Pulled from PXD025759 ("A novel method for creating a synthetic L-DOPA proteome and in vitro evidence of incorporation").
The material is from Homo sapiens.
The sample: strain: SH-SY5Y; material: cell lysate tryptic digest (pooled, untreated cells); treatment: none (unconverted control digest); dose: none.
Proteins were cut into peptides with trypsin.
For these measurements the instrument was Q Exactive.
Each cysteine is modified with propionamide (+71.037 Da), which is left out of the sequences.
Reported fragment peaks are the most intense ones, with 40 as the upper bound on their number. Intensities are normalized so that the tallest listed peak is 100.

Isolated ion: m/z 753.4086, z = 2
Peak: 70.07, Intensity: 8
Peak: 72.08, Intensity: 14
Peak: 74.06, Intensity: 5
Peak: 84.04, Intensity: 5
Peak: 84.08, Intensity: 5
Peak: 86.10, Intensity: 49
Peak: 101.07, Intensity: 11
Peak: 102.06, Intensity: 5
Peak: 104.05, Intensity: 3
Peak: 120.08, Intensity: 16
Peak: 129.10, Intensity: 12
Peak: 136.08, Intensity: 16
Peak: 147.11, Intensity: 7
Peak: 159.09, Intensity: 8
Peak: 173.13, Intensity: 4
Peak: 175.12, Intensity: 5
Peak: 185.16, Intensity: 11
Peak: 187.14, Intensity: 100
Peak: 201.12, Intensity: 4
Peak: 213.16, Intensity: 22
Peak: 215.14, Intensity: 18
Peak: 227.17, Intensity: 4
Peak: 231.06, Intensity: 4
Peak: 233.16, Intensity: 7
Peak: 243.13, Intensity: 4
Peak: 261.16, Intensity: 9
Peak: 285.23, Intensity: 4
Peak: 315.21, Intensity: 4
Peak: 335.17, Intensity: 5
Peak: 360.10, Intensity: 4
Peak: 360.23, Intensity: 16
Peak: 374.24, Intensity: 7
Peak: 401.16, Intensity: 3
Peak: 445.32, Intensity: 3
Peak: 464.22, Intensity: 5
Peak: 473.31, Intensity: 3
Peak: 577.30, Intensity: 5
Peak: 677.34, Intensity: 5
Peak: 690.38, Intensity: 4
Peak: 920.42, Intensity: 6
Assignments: y1 (175.12); y6 (677.34); y9 (920.42); b2 (213.16); b3 (360.23); b4 (473.31); a2 (185.16); a4 (445.32); internal-LFL (374.24); imm. V (72.08); imm. T (74.06); imm. L/I (86.10); imm. F (120.08)
Likeliest peptide: VLFLLGADGGCITR
How sure: 0.90
Chemical formula: C67H112N18O19S | Monoisotopic mass: 1504.8072 Da | Mass error: -3.0 ppm | Share of listed intensity explained: 38% | Backbone bonds with an ion: 6 of 13 | Protein: NADH-ubiquinone oxidoreductase 75 kDa subunit, mitochondrial (NDUFS1, P28331) | Species: Homo sapiens | Observed mass: 1504.803 Da